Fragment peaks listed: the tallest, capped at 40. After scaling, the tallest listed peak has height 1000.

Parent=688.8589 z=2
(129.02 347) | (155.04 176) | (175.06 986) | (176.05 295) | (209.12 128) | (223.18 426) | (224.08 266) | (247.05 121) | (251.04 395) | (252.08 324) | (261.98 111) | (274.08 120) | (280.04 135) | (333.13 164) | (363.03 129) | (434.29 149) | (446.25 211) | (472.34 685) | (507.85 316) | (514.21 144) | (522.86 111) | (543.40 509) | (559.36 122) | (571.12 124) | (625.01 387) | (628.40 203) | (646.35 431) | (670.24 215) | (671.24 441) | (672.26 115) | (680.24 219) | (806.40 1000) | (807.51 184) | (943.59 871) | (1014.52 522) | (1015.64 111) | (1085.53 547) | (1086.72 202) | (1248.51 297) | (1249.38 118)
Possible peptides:
1) KYAAHC[Carbamidomethyl]SIIASR - 99%
PTMs: carbamidomethylation on C6
Molecular formula: C59H97N19O17S
Mass error: +0.1 ppm
Backbone bonds with an ion: 11 of 11
Measured neutral mass: 1375.703 Da
Interpreted peaks:
(129.02 347) ? | (155.04 176) ? | (175.06 986) y1 | (176.05 295) ? | (209.12 128) ? | (223.18 426) ? | (224.08 266) ? | (247.05 121) ? | (251.04 395) ? | (252.08 324) ? | (261.98 111) y2 | (274.08 120) b2-H2O | (280.04 135) ? | (333.13 164) y3 | (363.03 129) b3 | (434.29 149) b4 | (446.25 211) y4 | (472.34 685) y8 2+ | (507.85 316) y9 2+ | (514.21 144) ? | (522.86 111) b9 2+ | (543.40 509) y10 2+ | (559.36 122) y5 | (571.12 124) ? | (625.01 387) y11 2+ | (628.40 203) y6-H2O | (646.35 431) y6 | (670.24 215) ? | (671.24 441) ? | (672.26 115) ? | (680.24 219) ? | (806.40 1000) y7 | (807.51 184) y7 iso1 | (943.59 871) y8 | (1014.52 522) y9 | (1015.64 111) y9 iso1 | (1085.53 547) y10 | (1086.72 202) y10 iso1 | (1248.51 297) y11 | (1249.38 118) y11 iso1

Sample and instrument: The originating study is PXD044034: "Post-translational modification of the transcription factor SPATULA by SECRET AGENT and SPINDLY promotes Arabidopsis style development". Organism(s): Arabidopsis thaliana. Recorded for this sample: material: inflorescence. Enzyme: trypsin. Spectra were recorded on Orbitrap Fusion using HCD fragmentation. Fragment m/z values are accurate only to about 0.5.